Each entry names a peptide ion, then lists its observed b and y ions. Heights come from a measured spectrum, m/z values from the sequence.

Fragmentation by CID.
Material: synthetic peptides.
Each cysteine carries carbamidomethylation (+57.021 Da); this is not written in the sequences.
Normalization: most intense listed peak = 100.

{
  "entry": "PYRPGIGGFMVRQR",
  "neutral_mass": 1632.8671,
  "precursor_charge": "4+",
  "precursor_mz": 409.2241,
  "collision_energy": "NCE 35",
  "mz": [286.153, 303.178, 342.695, 345.197, 399.716, 418.732, 447.242, 459.279, 473.251, 475.753, 512.945, 532.295, 538.771, 560.806, 571.299, 609.332],
  "intensity": [1, 1, 2, 2, 2, 2, 3, 16, 1, 13, 100, 1, 1, 2, 2, 6],
  "annotation": ["b5^2+", "y2", "b6^2+", "y5^2+", "b8^2+", "y6^2+", "y7^2+", "y3", "b9^2+", "y8^2+", "y13^3+", "y9^2+", "b10^2+", "y10^2+", "b5", "y11^2+"]
}

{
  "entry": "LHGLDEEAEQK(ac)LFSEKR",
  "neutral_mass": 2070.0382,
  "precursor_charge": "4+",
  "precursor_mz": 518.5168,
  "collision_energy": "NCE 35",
  "mz": [251.150, 260.148, 268.645, 303.214, 317.187, 333.682, 359.873, 390.224, 397.688, 402.887, 421.256, 426.566, 433.206, 469.237, 475.277, 497.727, 512.595, 536.283, 539.306, 561.757, 603.828, 607.639, 639.346, 646.810, 665.325, 666.357, 703.867, 768.389, 776.886, 794.368, 865.405, 994.448],
  "intensity": [1, 6, 2, 2, 3, 8, 6, 9, 30, 14, 3, 50, 40, 8, 21, 24, 9, 9, 50, 6, 100, 2, 91, 6, 11, 3, 19, 2, 5, 19, 6, 1],
  "annotation": ["b2", "y4^2+", "b5^2+", "y2", "y7^3+", "y5^2+", "y8^3+", "y6^2+", "b7^2+", "y9^3+", "b4", "y10^3+", "b8^2+", "b12^3+", "y7^2+", "b9^2+", "y12^3+", "b5", "y8^2+", "b10^2+", "y9^2+", "y15^3+", "y10^2+", "b11^2+", "b6", "y5", "y11^2+", "y12^2+", "b13^2+", "b7", "b8", "b9"]
}

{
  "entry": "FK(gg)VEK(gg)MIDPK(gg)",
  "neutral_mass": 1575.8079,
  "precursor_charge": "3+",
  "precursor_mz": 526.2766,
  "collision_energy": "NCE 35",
  "mz": [245.145, 261.156, 358.208, 359.184, 390.214, 430.735, 473.235, 480.253, 489.282, 496.255, 544.774, 552.797, 586.320, 594.308, 610.311, 618.325, 658.837, 715.377, 717.360, 860.462, 991.503, 1219.614],
  "intensity": [2, 7, 81, 17, 7, 8, 26, 3, 8, 13, 3, 23, 7, 5, 100, 5, 3, 5, 4, 3, 1, 1],
  "annotation": ["b3^2+", "y1", "y2", "y5^2+", "b2", "b5^2+", "y3", "y6^2+", "b3", "b6^2+", "y7^2+", "b7^2+", "y4", "y8^2+", "b8^2+", "b4", "b9^2+", "y9^2+", "y5", "b5", "b6", "b8"]
}

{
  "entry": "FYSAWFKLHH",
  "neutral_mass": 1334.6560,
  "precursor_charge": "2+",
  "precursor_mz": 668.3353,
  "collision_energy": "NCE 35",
  "mz": [293.136, 311.139, 398.171, 406.220, 434.235, 469.208, 469.753, 513.269, 534.315, 590.801, 594.801, 655.287, 681.383, 802.356, 867.462, 930.451, 938.500, 1025.532, 1043.535, 1180.594, 1188.595],
  "intensity": [5, 14, 12, 11, 9, 10, 3, 70, 27, 13, 22, 9, 45, 11, 57, 4, 21, 58, 22, 100, 1],
  "annotation": ["y2", "b2", "b3", "y3", "y6^2+", "b4", "y7^2+", "y8^2+", "y4", "b9^2+", "y9^2+", "b5", "y5", "b6", "y6", "b7", "y7", "y8", "b8", "b9", "y9"]
}

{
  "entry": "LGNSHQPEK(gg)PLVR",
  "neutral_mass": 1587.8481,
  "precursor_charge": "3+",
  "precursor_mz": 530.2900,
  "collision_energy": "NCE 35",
  "mz": [171.113, 175.119, 242.666, 274.187, 285.156, 319.156, 363.735, 367.683, 372.188, 387.271, 428.256, 432.204, 476.782, 484.324, 509.247, 540.812, 553.273, 601.799, 609.341, 637.305, 652.857, 658.341, 707.875, 709.879, 726.462, 734.358, 738.389, 855.505, 863.401, 952.557, 1105.538],
  "intensity": [3, 5, 9, 3, 5, 1, 7, 1, 4, 5, 3, 5, 44, 100, 12, 2, 60, 4, 13, 24, 18, 4, 7, 45, 11, 2, 51, 1, 7, 10, 2],
  "annotation": ["b2", "y1", "y4^2+", "y2", "b3", "b6^2+", "y5^2+", "b7^2+", "b4", "y3", "y6^2+", "b8^2+", "y7^2+", "y4", "b5", "y8^2+", "b9^2+", "b10^2+", "y9^2+", "b6", "y10^2+", "b11^2+", "b12^2+", "y11^2+", "y5", "b7", "y12^2+", "y6", "b8", "y7", "b9"]
}

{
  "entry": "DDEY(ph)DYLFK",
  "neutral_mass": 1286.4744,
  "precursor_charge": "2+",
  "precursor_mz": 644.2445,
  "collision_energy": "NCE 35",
  "mz": [231.061, 294.181, 343.181, 360.104, 407.265, 529.218, 570.329, 586.731, 603.133, 685.356, 718.160, 881.224, 928.385, 994.308, 1057.428, 1141.376, 1172.455],
  "intensity": [22, 50, 1, 18, 27, 79, 27, 20, 21, 41, 13, 15, 100, 28, 50, 18, 1],
  "annotation": ["b2", "y2", "y5^2+", "b3", "y3", "y7^2+", "y4", "y8^2+", "b4", "y5", "b5", "b6", "y6", "b7", "y7", "b8", "y8"]
}

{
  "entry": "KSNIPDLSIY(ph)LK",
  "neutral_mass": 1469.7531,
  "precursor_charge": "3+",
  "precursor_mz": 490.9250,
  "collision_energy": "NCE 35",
  "mz": [147.113, 216.134, 260.197, 308.659, 328.174, 330.177, 352.175, 384.716, 408.717, 428.232, 443.261, 466.230, 484.774, 503.227, 514.757, 540.314, 571.299, 606.289, 616.311, 628.320, 655.341, 662.831, 671.836, 703.343, 768.425, 816.427, 855.457, 931.454],
  "intensity": [2, 4, 5, 34, 4, 1, 62, 36, 15, 42, 55, 14, 47, 100, 34, 2, 2, 7, 65, 3, 39, 6, 3, 54, 33, 3, 14, 2],
  "annotation": ["y1", "b2", "y2", "y4^2+", "b6^2+", "b3", "y5^2+", "b7^2+", "y6^2+", "b8^2+", "b4", "y7^2+", "b9^2+", "y3", "y8^2+", "b5", "y9^2+", "b10^2+", "y4", "y10^2+", "b6", "b11^2+", "y11^2+", "y5", "b7", "y6", "b8", "y7"]
}

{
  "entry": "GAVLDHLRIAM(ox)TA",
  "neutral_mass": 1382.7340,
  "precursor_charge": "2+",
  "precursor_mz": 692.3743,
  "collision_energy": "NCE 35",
  "mz": [228.134, 297.156, 338.138, 341.218, 409.175, 431.748, 456.245, 464.755, 488.290, 522.259, 523.809, 578.811, 593.304, 597.327, 628.345, 647.850, 663.864, 678.360, 706.388, 791.444, 862.489, 928.503, 975.573, 1043.530, 1046.611, 1156.614, 1193.646],
  "intensity": [10, 10, 8, 8, 8, 10, 18, 18, 18, 20, 45, 65, 50, 100, 35, 62, 25, 40, 30, 32, 25, 48, 27, 38, 43, 22, 5],
  "annotation": ["b3", "b6^2+", "y3", "b4", "y4", "b8^2+", "b5", "y8^2+", "b9^2+", "y5", "b10^2+", "y10^2+", "b6", "b11^2+", "y11^2+", "b12^2+", "y12^2+", "y6", "b7", "y7", "b8", "y8", "b9", "y9", "b10", "y10", "b11"]
}

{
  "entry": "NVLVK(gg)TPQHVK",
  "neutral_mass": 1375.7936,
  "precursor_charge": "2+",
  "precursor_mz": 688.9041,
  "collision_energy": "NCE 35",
  "mz": [214.119, 246.181, 327.203, 355.203, 383.240, 385.232, 426.271, 433.758, 476.272, 497.788, 511.299, 525.806, 566.317, 582.348, 608.352, 615.851, 631.883, 668.409, 709.399, 769.457, 951.537, 994.568, 1050.605, 1131.627, 1163.690, 1230.695],
  "intensity": [9, 8, 44, 2, 7, 2, 23, 3, 11, 3, 6, 19, 37, 100, 55, 11, 81, 20, 44, 12, 68, 6, 38, 16, 18, 9],
  "annotation": ["b2", "y2", "b3", "y6^2+", "y3", "b6^2+", "b4", "b7^2+", "y7^2+", "b8^2+", "y4", "y8^2+", "b9^2+", "y9^2+", "y5", "b10^2+", "y10^2+", "b5", "y6", "b6", "y7", "b8", "y8", "b9", "y9", "b10"]
}

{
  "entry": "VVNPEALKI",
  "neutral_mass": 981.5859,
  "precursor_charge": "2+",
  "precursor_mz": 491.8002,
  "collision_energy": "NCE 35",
  "mz": [199.144, 260.197, 313.187, 335.710, 373.281, 392.732, 426.253, 442.266, 444.318, 539.282, 610.320, 670.413, 723.404, 784.456, 851.499, 883.525],
  "intensity": [29, 24, 25, 2, 2, 26, 5, 3, 2, 3, 2, 53, 31, 100, 7, 3],
  "annotation": ["b2", "y2", "b3", "y6^2+", "y3", "y7^2+", "b8^2+", "y8^2+", "y4", "b5", "b6", "y6", "b7", "y7", "b8", "y8"]
}